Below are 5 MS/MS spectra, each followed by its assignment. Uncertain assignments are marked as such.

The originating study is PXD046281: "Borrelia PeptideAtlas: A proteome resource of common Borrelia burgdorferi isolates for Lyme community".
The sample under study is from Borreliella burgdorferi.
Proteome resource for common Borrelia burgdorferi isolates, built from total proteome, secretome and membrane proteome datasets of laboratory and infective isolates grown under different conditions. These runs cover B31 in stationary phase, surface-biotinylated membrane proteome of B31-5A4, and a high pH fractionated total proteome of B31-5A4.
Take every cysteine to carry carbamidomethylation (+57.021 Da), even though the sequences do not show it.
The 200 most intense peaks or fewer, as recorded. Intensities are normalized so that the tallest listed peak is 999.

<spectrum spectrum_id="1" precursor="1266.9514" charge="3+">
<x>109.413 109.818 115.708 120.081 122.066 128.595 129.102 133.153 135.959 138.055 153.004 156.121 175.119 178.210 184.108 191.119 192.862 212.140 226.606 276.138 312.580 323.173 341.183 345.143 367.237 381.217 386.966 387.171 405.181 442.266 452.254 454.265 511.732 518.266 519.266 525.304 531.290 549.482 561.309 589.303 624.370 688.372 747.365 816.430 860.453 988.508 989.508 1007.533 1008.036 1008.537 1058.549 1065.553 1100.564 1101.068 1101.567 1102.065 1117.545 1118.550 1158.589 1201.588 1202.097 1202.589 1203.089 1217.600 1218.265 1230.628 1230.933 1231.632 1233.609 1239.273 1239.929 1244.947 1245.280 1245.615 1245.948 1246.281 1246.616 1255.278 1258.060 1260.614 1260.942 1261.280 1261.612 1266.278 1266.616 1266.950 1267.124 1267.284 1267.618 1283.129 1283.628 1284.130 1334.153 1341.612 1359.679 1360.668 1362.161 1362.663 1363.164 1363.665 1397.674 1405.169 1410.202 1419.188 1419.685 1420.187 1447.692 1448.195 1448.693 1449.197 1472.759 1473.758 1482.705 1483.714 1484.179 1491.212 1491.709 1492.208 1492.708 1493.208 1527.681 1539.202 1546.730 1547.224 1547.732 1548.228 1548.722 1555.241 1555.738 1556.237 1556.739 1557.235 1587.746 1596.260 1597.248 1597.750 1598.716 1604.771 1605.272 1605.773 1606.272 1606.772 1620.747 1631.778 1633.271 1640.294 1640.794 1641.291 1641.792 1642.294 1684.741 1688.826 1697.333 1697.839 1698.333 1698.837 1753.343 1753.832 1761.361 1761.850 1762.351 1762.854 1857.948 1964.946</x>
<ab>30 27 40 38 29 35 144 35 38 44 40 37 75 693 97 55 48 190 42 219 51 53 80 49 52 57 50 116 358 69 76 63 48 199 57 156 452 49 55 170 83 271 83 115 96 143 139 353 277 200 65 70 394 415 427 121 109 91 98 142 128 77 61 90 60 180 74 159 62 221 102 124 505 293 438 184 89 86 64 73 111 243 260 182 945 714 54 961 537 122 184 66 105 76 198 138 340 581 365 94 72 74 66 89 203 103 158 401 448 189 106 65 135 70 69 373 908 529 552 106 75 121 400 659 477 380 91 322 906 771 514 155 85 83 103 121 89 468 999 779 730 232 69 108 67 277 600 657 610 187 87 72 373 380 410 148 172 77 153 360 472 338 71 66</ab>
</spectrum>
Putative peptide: unknown
Measured neutral mass: 3797.832 Da

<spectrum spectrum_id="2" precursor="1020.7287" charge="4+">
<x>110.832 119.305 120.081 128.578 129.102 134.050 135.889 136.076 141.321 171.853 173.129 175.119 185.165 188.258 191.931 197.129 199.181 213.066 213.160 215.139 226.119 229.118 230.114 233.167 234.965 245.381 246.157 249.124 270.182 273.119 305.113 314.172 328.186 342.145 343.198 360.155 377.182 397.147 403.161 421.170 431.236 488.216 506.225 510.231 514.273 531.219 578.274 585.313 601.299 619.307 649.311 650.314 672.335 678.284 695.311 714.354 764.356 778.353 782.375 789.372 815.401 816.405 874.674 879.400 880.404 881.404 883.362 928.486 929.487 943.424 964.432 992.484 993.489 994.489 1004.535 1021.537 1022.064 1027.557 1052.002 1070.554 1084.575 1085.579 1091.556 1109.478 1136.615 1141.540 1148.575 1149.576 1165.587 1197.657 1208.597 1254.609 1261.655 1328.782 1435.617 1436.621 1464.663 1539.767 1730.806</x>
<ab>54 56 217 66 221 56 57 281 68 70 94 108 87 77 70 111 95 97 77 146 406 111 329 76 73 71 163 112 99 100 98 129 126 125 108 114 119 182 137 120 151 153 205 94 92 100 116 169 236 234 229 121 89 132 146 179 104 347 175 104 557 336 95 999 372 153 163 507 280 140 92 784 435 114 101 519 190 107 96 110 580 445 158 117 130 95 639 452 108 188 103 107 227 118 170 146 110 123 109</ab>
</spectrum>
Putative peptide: unidentified
Measured neutral mass: 4078.886 Da

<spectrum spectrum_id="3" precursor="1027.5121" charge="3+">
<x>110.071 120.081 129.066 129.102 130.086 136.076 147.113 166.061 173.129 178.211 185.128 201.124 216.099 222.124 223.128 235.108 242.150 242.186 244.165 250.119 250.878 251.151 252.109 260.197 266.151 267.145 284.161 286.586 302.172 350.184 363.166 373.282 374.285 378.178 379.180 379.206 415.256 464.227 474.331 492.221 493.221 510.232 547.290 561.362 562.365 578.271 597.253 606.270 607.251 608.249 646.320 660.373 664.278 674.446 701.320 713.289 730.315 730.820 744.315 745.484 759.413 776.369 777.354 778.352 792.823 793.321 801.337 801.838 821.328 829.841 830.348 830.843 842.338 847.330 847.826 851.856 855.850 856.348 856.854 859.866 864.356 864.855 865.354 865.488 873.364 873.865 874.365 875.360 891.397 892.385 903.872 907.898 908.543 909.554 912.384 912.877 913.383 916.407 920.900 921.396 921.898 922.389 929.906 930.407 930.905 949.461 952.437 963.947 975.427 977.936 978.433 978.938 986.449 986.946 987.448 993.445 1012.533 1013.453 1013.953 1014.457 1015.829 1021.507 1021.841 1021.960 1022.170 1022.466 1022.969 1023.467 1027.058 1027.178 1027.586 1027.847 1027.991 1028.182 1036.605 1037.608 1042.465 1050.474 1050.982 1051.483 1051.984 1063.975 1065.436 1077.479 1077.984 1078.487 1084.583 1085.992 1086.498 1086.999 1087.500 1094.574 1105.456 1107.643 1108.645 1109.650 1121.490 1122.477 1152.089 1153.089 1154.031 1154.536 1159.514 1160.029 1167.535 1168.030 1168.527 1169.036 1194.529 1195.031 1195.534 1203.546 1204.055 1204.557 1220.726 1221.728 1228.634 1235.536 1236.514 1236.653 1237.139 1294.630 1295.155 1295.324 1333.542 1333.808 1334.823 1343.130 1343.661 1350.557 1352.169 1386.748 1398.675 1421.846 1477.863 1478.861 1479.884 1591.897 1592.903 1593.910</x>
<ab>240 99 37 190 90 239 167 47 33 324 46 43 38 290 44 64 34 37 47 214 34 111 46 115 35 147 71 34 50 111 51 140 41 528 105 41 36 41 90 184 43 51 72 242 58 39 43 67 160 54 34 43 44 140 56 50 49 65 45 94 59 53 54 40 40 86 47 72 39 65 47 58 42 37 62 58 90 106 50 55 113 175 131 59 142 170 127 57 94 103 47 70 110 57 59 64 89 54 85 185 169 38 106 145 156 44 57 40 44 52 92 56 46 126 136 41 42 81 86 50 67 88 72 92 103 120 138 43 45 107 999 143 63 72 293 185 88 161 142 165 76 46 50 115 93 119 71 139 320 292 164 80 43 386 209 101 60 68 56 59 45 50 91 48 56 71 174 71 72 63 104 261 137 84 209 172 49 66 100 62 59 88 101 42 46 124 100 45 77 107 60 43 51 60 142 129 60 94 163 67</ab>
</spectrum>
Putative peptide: IHQNNGLDTENNHN(deam)GSLLAGAYAISTLIK picked at isotope +1
Est. probability: 0.85
Measured neutral mass: 3079.514 Da (M+1 peak)
Residues whose order the peaks leave open: I1-H2, G6-L7, T9-N12, G15-S16, G20-A21
Peak labels:
m/z 110.071: imm H
m/z 129.066: internal AG
m/z 129.102: y1-H2O
m/z 130.086: y1-NH3
m/z 136.076: imm Y
m/z 147.113: y1
m/z 173.129: internal SL-CO
m/z 185.128: internal LA
m/z 201.124: internal SL
m/z 235.108: internal AY
m/z 242.150: internal LAG
m/z 242.186: y2-H2O
m/z 251.151: b2
m/z 252.109: internal NH
m/z 260.197: y2
m/z 284.161: internal IST-H2O
m/z 302.172: internal IST
m/z 363.166: internal AGAY
m/z 373.282: y3
m/z 374.285: y3 13C
m/z 379.206: b3
m/z 415.256: internal ISTL
m/z 474.331: y4
m/z 561.362: y5
m/z 562.365: y5 13C
m/z 646.320: b6-H2O
m/z 674.446: y6
m/z 745.484: y7
m/z 793.321: b14-NH3(2+)
m/z 801.838: b14(2+)
m/z 864.855: b16-H2O(2+)
m/z 865.354: b16-H2O(2+) 13C
m/z 865.488: y17(2+)
m/z 873.865: b16(2+)
m/z 874.365: b16(2+) 13C
m/z 908.543: y8
m/z 909.554: y8 13C
m/z 921.396: b17-H2O(2+)
m/z 921.898: b17-H2O(2+) 13C
m/z 922.389: b17-H2O(2+) 13C2
m/z 930.407: b17(2+)
m/z 930.905: b17(2+) 13C
m/z 977.936: b18-H2O(2+)
m/z 978.433: b18-NH3(2+)
m/z 978.938: b18-NH3(2+) 13C
m/z 986.946: b18(2+)
m/z 987.448: b18(2+) 13C
m/z 1013.453: b19-H2O(2+)
m/z 1013.953: b19-H2O(2+) 13C
m/z 1014.457: b19-H2O(2+) 13C2
m/z 1021.507: precursor-NH3(3+)
m/z 1021.841: precursor-NH3(3+) 13C
m/z 1022.170: precursor-NH3(3+) 13C2
m/z 1027.178: precursor(3+)
m/z 1036.605: y10
m/z 1037.608: y10 13C
m/z 1042.465: b20-NH3(2+)
m/z 1077.479: b21-H2O(2+)
m/z 1077.984: b21-H2O(2+) 13C
m/z 1078.487: b21-H2O(2+) 13C2
m/z 1086.498: b21(2+)
m/z 1086.999: b21(2+) 13C
m/z 1087.500: b21(2+) 13C2
m/z 1094.574: y21(2+)
m/z 1107.643: y11
m/z 1108.645: y11 13C
m/z 1109.650: y11 13C2
m/z 1152.089: y22(2+)
m/z 1159.514: b22-NH3(2+)
m/z 1160.029: b22-NH3(2+) 13C
m/z 1194.529: b23-H2O(2+)
m/z 1195.031: b23-H2O(2+) 13C
m/z 1195.534: b23-H2O(2+) 13C2
m/z 1203.546: b23(2+)
m/z 1204.055: b23(2+) 13C
m/z 1204.557: b23(2+) 13C2
m/z 1220.726: y12
m/z 1221.728: y12 13C
m/z 1228.634: y24-NH3(2+)
m/z 1237.139: y24(2+)
m/z 1294.630: b25-H2O(2+)
m/z 1333.808: y13
m/z 1334.823: y13 13C
m/z 1477.863: y15
m/z 1478.861: y15 13C
m/z 1479.884: y15 13C2
m/z 1592.903: y16
m/z 1593.910: y16 13C

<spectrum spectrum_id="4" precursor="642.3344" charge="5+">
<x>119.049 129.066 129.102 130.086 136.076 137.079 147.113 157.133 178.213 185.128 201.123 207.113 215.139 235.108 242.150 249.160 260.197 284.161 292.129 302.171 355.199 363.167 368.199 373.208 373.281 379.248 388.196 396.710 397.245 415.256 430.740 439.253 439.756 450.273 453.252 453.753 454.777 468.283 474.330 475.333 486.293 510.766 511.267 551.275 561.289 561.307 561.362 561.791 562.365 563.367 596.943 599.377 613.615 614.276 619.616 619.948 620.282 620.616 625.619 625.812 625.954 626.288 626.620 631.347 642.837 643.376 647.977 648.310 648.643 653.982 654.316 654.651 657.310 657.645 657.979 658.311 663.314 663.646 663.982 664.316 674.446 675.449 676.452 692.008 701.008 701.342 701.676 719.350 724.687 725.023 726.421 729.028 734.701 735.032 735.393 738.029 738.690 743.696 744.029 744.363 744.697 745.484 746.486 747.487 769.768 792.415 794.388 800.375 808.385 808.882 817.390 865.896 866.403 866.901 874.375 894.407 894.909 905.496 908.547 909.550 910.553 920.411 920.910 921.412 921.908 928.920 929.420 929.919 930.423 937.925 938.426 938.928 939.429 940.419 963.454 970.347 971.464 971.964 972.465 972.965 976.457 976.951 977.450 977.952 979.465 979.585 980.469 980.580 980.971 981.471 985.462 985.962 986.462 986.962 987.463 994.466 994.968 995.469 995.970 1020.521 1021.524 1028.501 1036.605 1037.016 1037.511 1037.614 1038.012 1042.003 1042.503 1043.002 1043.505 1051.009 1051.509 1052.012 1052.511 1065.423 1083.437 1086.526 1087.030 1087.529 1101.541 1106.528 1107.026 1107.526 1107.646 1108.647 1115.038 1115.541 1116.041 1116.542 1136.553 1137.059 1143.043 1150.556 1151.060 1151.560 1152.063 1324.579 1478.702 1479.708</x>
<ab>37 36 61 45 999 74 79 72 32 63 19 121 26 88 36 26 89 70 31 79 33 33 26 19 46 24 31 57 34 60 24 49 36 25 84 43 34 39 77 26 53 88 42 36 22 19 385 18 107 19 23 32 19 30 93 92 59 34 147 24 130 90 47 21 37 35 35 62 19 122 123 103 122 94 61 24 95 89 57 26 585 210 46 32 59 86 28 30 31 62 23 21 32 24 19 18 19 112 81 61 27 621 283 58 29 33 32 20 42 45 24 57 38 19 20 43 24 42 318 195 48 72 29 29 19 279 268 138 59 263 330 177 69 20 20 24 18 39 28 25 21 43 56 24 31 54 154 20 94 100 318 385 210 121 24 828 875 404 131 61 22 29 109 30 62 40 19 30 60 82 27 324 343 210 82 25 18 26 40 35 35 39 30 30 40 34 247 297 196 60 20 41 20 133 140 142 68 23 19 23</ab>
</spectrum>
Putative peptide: KIHQNNGLDTENNHN(deam)GSLLAGAYAISTLIK
Est. probability: 0.85
Alternatives: KIHQNNGLDTEN(deam)NHNGSLLAGAYAISTLIK (0.05); KIHQNNGLDTENN(deam)HNGSLLAGAYAISTLIK (0.05)
The site of the modification is ambiguous.
Measured neutral mass: 3206.636 Da
Residues whose order the peaks leave open: K1-H3, Q4-N6
Peak labels (best match):
m/z 129.066: internal AG
m/z 129.102: y1-H2O
m/z 130.086: y1-NH3
m/z 136.076: imm Y
m/z 137.079: imm Y 13C
m/z 147.113: y1
m/z 157.133: internal LA-CO
m/z 185.128: internal LA
m/z 201.123: internal SL
m/z 207.113: internal AY-CO
m/z 215.139: internal TL
m/z 235.108: internal AY
m/z 242.150: internal LAG
m/z 260.197: y2
m/z 292.129: internal GAY
m/z 302.171: b5-H2O(2+)
m/z 363.167: internal AGAY
m/z 368.199: b6(2+)
m/z 373.208: internal AIST
m/z 373.281: y3
m/z 379.248: b3
m/z 388.196: b7-NH3(2+)
m/z 396.710: b7(2+)
m/z 415.256: internal ISTL
m/z 453.252: b8(2+)
m/z 453.753: b8(2+) 13C
m/z 454.777: y8(2+)
m/z 474.330: y4
m/z 475.333: y4 13C
m/z 510.766: b9(2+)
m/z 511.267: b9(2+) 13C
m/z 561.289: b10(2+)
m/z 561.362: y5
m/z 561.791: b10(2+) 13C
m/z 562.365: y5 13C
m/z 563.367: y5 13C2
m/z 625.619: b17(3+)
m/z 625.812: b11(2+)
m/z 625.954: b17(3+) 13C
m/z 626.288: b17(3+) 13C2
m/z 626.620: b17(3+) 13C3
m/z 663.314: b18(3+)
m/z 663.646: b18(3+) 13C
m/z 663.982: b18(3+) 13C2
m/z 664.316: b18(3+) 13C3
m/z 674.446: y6
m/z 675.449: y6 13C
m/z 676.452: y6 13C2
m/z 701.008: b19(3+)
m/z 701.342: b19(3+) 13C
m/z 701.676: b19(3+) 13C2
m/z 724.687: b20(3+)
m/z 725.023: b20(3+) 13C
m/z 735.393: b6
m/z 743.696: b21(3+)
m/z 744.029: b21(3+) 13C
m/z 744.363: b21(3+) 13C2
m/z 744.697: b21(3+) 13C3
m/z 745.484: y7
m/z 746.486: y7 13C
m/z 747.487: y7 13C2
m/z 792.415: b7
m/z 808.385: b14(2+)
m/z 808.882: b14(2+) 13C
m/z 865.896: b15(2+)
m/z 866.403: b15(2+) 13C
m/z 866.901: b15(2+) 13C2
m/z 894.407: b16(2+)
m/z 894.909: b16(2+) 13C
m/z 905.496: b8
m/z 908.547: y8
m/z 909.550: y8 13C
m/z 910.553: y8 13C2
m/z 928.920: b17-H2O(2+)
m/z 929.420: b17-H2O(2+) 13C
m/z 929.919: b17-H2O(2+) 13C2
m/z 930.423: b17-H2O(2+) 13C3
m/z 937.925: b17(2+)
m/z 938.426: b17(2+) 13C
m/z 938.928: b17(2+) 13C2
m/z 939.429: b17(2+) 13C3
m/z 979.585: y9
m/z 980.580: y9 13C
m/z 985.462: b18-H2O(2+)
m/z 985.962: b18-H2O(2+) 13C
m/z 986.462: b18-H2O(2+) 13C2
m/z 986.962: b18-H2O(2+) 13C3
m/z 994.466: b18(2+)
m/z 994.968: b18(2+) 13C
m/z 995.469: b18(2+) 13C2
m/z 995.970: b18(2+) 13C3
m/z 1020.521: b9
m/z 1021.524: b9 13C
m/z 1036.605: y10
m/z 1037.614: y10 13C
m/z 1042.003: b19-H2O(2+)
m/z 1042.503: b19-NH3(2+)
m/z 1043.002: b19-NH3(2+) 13C
m/z 1043.505: b19-NH3(2+) 13C2
m/z 1051.009: b19(2+)
m/z 1051.509: b19(2+) 13C
m/z 1052.012: b19(2+) 13C2
m/z 1052.511: b19(2+) 13C3
m/z 1086.526: b20(2+)
m/z 1087.030: b20(2+) 13C
m/z 1087.529: b20(2+) 13C2
m/z 1106.528: b21-NH3(2+)
m/z 1107.026: b21-NH3(2+) 13C
m/z 1107.526: b21-NH3(2+) 13C2
m/z 1107.646: y11
m/z 1108.647: y11 13C
m/z 1115.038: b21(2+)
m/z 1115.541: b21(2+) 13C
m/z 1116.041: b21(2+) 13C2
m/z 1116.542: b21(2+) 13C3
m/z 1150.556: b22(2+)
m/z 1151.060: b22(2+) 13C
m/z 1151.560: b22(2+) 13C2
m/z 1152.063: b22(2+) 13C3
m/z 1478.702: b13
m/z 1479.708: b13 13C

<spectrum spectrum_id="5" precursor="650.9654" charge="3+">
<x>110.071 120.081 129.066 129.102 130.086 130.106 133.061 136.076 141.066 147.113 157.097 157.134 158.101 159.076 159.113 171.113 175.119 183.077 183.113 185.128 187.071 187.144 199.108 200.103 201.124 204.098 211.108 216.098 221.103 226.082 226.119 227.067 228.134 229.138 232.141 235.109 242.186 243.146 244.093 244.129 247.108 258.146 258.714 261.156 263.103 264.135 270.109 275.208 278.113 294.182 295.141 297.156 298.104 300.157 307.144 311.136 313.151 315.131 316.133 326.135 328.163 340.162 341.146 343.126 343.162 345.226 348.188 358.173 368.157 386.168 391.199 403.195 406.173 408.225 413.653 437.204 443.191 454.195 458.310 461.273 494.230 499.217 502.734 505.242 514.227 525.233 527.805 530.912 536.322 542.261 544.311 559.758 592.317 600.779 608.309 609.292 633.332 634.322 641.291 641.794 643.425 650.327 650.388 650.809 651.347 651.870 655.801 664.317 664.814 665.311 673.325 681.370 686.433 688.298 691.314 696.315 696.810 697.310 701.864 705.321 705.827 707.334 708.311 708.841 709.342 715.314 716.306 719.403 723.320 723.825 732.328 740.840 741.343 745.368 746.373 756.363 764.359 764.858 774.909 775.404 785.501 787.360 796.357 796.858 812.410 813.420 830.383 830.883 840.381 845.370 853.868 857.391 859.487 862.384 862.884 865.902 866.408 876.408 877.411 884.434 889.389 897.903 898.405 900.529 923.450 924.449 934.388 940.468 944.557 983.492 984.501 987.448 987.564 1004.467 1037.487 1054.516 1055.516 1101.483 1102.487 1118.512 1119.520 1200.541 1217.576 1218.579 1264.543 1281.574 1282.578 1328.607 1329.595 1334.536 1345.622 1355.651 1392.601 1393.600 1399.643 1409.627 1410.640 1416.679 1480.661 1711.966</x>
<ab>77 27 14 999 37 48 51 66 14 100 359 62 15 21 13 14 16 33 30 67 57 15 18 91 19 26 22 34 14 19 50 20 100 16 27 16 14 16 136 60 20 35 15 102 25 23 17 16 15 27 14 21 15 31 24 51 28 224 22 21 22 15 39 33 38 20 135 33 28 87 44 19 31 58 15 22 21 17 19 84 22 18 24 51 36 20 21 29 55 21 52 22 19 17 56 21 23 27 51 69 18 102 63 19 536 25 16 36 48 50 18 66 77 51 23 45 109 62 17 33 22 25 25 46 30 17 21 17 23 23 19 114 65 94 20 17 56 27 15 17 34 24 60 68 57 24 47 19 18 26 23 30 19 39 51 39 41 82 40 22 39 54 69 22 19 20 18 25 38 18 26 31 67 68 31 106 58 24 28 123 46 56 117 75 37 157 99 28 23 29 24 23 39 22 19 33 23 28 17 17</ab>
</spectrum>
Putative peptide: (ac)-IADQAQYNQMHM(ox)LSNK picked at isotope +1
Est. probability: 0.98
Measured neutral mass: 1949.874 Da (M+1 peak)
Residues whose order the peaks leave open: D3-Q4
Peak labels:
m/z 110.071: imm H
m/z 129.102: y1-H2O
m/z 130.086: y1-NH3
m/z 130.106: y1-H2O 13C
m/z 136.076: imm Y
m/z 147.113: y1
m/z 243.146: y2-H2O
m/z 244.129: y2-NH3
m/z 261.156: y2
m/z 315.131: internal ADQ
m/z 316.133: internal ADQ 13C
m/z 328.163: internal QAQ
m/z 348.188: y3
m/z 386.168: internal ADQA
m/z 406.173: internal QYN
m/z 443.191: internal DQAQ
m/z 461.273: y4
m/z 502.734: y8(2+)
m/z 544.311: y5-CH4SO
m/z 559.758: y9(2+)
m/z 608.309: y5
m/z 609.292: y10-CH4SO(2+)
m/z 641.291: y10(2+)
m/z 641.794: y10(2+) 13C
m/z 673.325: y11-CH4SO(2+)
m/z 681.370: y6-CH4SO
m/z 696.315: y11-H2O(2+)
m/z 696.810: y11-NH3(2+)
m/z 697.310: y11-NH3(2+) 13C
m/z 705.321: y11(2+)
m/z 705.827: y11(2+) 13C
m/z 708.841: y12-CH4SO(2+)
m/z 709.342: y12-CH4SO(2+) 13C
m/z 732.328: y12-NH3(2+)
m/z 740.840: y12(2+)
m/z 741.343: y12(2+) 13C
m/z 745.368: y6
m/z 746.373: y6 13C
m/z 796.357: y13-NH3(2+)
m/z 796.858: y13-NH3(2+) 13C
m/z 812.410: y7-CH4SO
m/z 813.420: y7-CH4SO 13C
m/z 830.383: y14-CH4SO(2+)
m/z 830.883: y14-CH4SO(2+) 13C
m/z 845.370: b14(2+)
m/z 853.868: y14-NH3(2+)
m/z 862.384: y14(2+)
m/z 862.884: y14(2+) 13C
m/z 865.902: y15-CH4SO(2+)
m/z 866.408: y15-CH4SO(2+) 13C
m/z 876.408: y7
m/z 877.411: y7 13C
m/z 889.389: y15-NH3(2+)
m/z 897.903: y15(2+)
m/z 898.405: y15(2+) 13C
m/z 940.468: y8-CH4SO
m/z 987.448: y8-NH3
m/z 1004.467: y8
m/z 1054.516: y9-CH4SO
m/z 1055.516: y9-CH4SO 13C
m/z 1101.483: y9-NH3
m/z 1102.487: y9-NH3 13C
m/z 1118.512: y9
m/z 1119.520: y9 13C
m/z 1217.576: y10-CH4SO
m/z 1218.579: y10-CH4SO 13C
m/z 1264.543: y10-NH3
m/z 1281.574: y10
m/z 1282.578: y10 13C
m/z 1345.622: y11-CH4SO
m/z 1392.601: y11-NH3
m/z 1393.600: y11-NH3 13C
m/z 1409.627: y11
m/z 1410.640: y11 13C
m/z 1416.679: y12-CH4SO
m/z 1480.661: y12